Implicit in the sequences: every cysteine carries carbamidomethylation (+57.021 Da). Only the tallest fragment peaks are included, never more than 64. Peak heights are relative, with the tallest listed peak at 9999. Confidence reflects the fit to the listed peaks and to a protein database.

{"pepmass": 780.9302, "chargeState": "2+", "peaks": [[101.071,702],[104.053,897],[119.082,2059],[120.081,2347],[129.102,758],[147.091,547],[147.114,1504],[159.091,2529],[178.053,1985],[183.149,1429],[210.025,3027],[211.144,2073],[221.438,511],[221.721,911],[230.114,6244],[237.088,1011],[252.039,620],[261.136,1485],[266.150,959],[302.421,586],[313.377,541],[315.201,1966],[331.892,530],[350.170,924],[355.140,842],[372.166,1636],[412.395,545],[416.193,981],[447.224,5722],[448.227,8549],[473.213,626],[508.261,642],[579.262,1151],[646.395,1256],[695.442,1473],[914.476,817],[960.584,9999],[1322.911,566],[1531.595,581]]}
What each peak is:
* 101.071 = imm Q
* 129.102 = y1-H2O
* 147.114 = y1
* 159.091 = imm W
* 230.114 = b2
* 266.150 = int. PPA
* 315.201 = y3
* 372.166 = int. QWG
* 416.193 = b3
* 473.213 = b4
* 695.442 = y7
* 960.584 = y10
Peptide: TQWGQPPAPGLLPAK
Confidence in the match: 99%
PTMs: none
Molecular formula: C73H113N19O19
Precursor mass error: -0.1 ppm
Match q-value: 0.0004
Measured neutral mass: 1559.846 Da
Stretches of unproven order: T1-Q2, P6-A8, P9-L12, P13-A14

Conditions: Proteins were digested with trypsin. Acquisition instrument: Orbitrap Fusion. Processing: isotope clusters collapsed and converted to charge 1; other peaks left as measured.